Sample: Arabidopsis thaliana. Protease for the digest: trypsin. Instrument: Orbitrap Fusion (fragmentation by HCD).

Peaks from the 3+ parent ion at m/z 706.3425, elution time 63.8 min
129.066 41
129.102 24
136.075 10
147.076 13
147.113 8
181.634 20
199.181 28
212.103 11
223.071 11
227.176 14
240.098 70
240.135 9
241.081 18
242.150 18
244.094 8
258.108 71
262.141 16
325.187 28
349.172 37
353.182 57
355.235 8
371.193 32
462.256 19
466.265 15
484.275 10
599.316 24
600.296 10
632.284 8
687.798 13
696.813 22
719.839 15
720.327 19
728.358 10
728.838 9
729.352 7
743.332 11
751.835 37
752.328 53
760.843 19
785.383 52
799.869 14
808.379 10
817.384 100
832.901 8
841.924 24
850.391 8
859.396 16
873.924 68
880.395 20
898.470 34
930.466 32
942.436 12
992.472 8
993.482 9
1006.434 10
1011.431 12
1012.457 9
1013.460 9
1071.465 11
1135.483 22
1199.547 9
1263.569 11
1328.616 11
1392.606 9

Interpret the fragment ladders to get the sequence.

The precursor sits at m/z 706.3425 with charge 3+, so the neutral mass is 2116.006 Da.

The y-ion series, read from the C-terminus, with a start of 19.018 (water plus a proton):
y1 147.113: +128.095 = K
y2 262.141: +115.028 = D
y3 349.172: +87.031 = S
y4 462.256: +113.084 = L/I
y5 599.316: +137.060 = H
y6 728.358: +129.042 = E
y7 859.396: +131.038 = M
y8 1006.434: +147.038 = M(+15.99)
y9 1135.483: +129.049 = E
y10 1263.569: +128.086 = K
y11 1392.606: +129.037 = E
What remains between the final y ion and the whole peptide (MH+)? 724.41 = a gap, left open

From the N-terminus, the b series, with one proton (1.007) as its origin:
b2 258.108: +257.101 = tentatively A + W, or E + Q, order unknown
b3 371.193: +113.085 = L/I
b4 484.275: +113.082 = L/I

Joining the ladders at b 484.275 and y 1392.606: 241.14 = tentatively L/I + Q, order unknown

Putting the steps together: <gap 257.101>LL<gap 241.14>EKEM(+15.99)MEHLSDK. This is not a full sequence. Any L could be I.

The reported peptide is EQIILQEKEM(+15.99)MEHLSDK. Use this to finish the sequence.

257.101: EQ, 257.101 by calculation
241.14: LQ, 241.143 by calculation
Whole peptide: calculated 2116.018 Da, measured 2116.006.

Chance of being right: 0.95
Assignments:
y1: 147.11
y2: 262.14
y3: 349.17
y4: 462.26
y5: 599.32
y6: 728.36
y7: 859.40
y8: 1006.43
y9: 1135.48
y10: 1263.57
y10 2+: 632.28
y11: 1392.61
y11 2+: 696.81
y12 2+: 760.84
y13 2+: 817.38
y14 2+: 873.92
y15 2+: 930.47
b2: 258.11
b3: 371.19
b4: 484.28
y1-H2O: 129.10
y8-CH4SO: 942.44
y11-CH4SO: 1328.62
y11-H2O 2+: 687.80
y12-CH4SO 2+: 728.84
y12-H2O 2+: 751.84
y12-NH3 2+: 752.33
y13-CH4SO 2+: 785.38
y13-H2O 2+: 808.38
y14-CH4SO 2+: 841.92
y15-CH4SO 2+: 898.47
b2-H2O: 240.10
b2-NH3: 241.08
b3-H2O: 353.18
b4-H2O: 466.27
int(II-CO): 199.18
int(II): 227.18
int(QI): 242.15
int(QII): 355.24